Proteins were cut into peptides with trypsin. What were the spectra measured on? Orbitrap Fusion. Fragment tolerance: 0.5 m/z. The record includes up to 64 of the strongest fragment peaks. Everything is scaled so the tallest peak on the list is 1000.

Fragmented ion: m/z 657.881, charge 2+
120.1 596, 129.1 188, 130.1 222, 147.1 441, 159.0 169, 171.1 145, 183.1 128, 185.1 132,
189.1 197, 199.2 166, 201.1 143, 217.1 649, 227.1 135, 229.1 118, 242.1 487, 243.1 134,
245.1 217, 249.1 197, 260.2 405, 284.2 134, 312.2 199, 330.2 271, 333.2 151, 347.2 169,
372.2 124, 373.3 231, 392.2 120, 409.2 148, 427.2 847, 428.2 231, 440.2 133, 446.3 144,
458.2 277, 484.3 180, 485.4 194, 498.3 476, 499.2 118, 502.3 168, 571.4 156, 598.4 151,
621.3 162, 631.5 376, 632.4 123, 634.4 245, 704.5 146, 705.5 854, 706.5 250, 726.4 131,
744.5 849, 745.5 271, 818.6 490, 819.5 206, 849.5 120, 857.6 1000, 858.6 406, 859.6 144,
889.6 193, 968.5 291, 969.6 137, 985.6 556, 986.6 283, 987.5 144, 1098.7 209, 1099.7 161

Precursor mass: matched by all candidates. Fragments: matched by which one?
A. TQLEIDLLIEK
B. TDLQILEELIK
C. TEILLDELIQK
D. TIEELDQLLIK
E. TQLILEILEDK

Answer: B
Matched b and y ions stand at 2 for A, 13 for B, 4 for C, 3 for D and 3 for E.

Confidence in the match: almost certain, 99%
Fragment matches: 129.1 (y1-H2O), 130.1 (y1-NH3), 147.1 (y1), 189.1 (a2), 199.2 (b2-H2O), 217.1 (b2), 242.1 (y2-H2O), 260.2 (y2), 312.2 (b3-H2O), 330.2 (b3), 373.3 (y3), 440.2 (b4-H2O), 458.2 (b4), 485.4 (y4-NH3), 502.3 (y4), 571.4 (b5), 631.5 (y5), 632.4 (y5 isotope), 744.5 (y6), 745.5 (y6 isotope), 857.6 (y7), 858.6 (y7 isotope), 985.6 (y8), 986.6 (y8 isotope), 1098.7 (y9), 1099.7 (y9 isotope)